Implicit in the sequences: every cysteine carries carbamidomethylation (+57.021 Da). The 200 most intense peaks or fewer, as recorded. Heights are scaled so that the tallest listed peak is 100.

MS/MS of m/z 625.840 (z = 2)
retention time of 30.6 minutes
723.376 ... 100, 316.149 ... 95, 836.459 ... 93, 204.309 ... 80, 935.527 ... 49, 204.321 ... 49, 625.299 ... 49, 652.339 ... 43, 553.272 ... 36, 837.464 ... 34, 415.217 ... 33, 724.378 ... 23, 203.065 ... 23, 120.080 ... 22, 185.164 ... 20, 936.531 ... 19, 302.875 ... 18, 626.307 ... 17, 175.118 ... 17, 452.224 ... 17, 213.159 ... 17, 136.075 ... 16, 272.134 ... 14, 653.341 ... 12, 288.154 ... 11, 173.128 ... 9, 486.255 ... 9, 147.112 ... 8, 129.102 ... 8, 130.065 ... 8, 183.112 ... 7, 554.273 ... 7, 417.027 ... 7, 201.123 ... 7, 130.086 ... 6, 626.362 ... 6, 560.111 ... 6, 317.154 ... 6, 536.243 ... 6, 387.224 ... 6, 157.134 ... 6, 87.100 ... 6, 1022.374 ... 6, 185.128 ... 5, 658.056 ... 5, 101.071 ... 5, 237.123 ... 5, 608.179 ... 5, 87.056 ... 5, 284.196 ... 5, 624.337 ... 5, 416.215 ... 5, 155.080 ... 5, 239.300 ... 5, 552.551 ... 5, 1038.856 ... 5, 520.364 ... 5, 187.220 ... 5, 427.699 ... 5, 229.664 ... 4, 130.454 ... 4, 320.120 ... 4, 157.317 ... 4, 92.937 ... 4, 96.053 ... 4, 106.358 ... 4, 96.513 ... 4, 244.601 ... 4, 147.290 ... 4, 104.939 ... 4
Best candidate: SDIVIAVTYNR
P(correct): 99%
Modified residues: none; Chemical formula: C55H91N15O18; Theoretical neutral mass: 1249.6667 Da; Backbone bonds with an ion: 8 of 10; Protein: Methylcrotonoyl-CoA carboxylase subunit alpha, mitochondrial (Mccc1, Q99MR8); Location: 556-566; Protein's organism: Mus musculus; Order not fixed by the main ion series: S1-D2, Y9-N10
Explained peaks: 723.376 y6; 316.149 b3; 836.459 y7; 935.527 y8; 652.339 y5; 553.272 y4; 837.464 y7 isotope; 415.217 b4; 724.378 y6 isotope; 203.065 b2; 185.164 int. IV-CO; 936.531 y8 isotope; 175.118 y1; 452.224 y3; 213.159 int. IV; 136.075 imm. Y; 272.134 y2-NH3; 653.341 y5 isotope; 288.154 a3; 173.128 int. VT-CO; 183.112 int. VT-H2O; 554.273 y4 isotope; 201.123 int. VT; 317.154 b3 isotope; 536.243 y4-NH3; 387.224 a4; 157.134 int. IA-CO; 185.128 int. IA; 87.056 imm. N; 284.196 int. VIA

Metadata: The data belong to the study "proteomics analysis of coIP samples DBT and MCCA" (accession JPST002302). The sample comes from Mus musculus. The sample was digested using trypsin. Instrument used: Q Exactive. Fragmentation used: HCD.